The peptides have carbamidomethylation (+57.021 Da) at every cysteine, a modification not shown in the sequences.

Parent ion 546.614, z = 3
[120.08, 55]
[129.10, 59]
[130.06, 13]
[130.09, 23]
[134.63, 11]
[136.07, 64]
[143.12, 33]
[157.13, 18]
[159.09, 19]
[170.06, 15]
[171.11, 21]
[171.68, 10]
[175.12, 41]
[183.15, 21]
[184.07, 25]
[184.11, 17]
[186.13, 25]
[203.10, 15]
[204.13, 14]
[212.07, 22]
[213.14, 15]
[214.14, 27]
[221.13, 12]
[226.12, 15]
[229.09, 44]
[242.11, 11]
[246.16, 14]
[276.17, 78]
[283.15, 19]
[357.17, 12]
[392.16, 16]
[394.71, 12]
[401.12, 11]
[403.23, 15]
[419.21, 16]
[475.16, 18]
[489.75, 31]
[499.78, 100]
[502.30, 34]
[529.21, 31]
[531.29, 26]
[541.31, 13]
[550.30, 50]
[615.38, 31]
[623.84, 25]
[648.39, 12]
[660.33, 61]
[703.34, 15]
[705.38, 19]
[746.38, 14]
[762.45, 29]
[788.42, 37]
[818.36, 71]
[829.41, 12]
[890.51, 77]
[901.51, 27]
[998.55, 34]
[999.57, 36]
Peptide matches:
1. NNYFTPLKEELNR | secure
Mods: none | Chemical formula: C73H112N20O23 | Intensity explained: 41% | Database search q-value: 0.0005 | From protein: Glycerol-3-phosphate dehydrogenase (glpD, Q5ZVM7) | Location: 130-142 | Precursor neutral mass: 1636.820 Da
Peaks accounted for: 120.08 -> Imm-F | 136.07 -> Imm-Y | 175.12 -> y1 | 212.07 -> b2-17 | 229.09 -> b2 | 392.16 -> b3 | 394.71 -> y6^2+ | 489.75 -> b8^2+ | 499.78 -> y8^2+ | 531.29 -> y4 | 541.31 -> y9-18^2+ | 550.30 -> y9^2+ | 623.84 -> y10^2+ | 660.33 -> y5 | 705.38 -> y11^2+ | 788.42 -> y6 | 901.51 -> y7 | 998.55 -> y8

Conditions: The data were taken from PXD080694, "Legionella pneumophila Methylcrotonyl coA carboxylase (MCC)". Species in the dataset: Legionella pneumophila subsp. pneumophila and Legionella pneumophila subsp. pneumophila str. Philadelphia 1. Experimental condition: strain: Philadelphia 1 (ATCC 33152); extract: StrepXT affinity purification, SDS-PAGE gel band. Digested with trypsin. Data were collected on Orbitrap Exploris 240.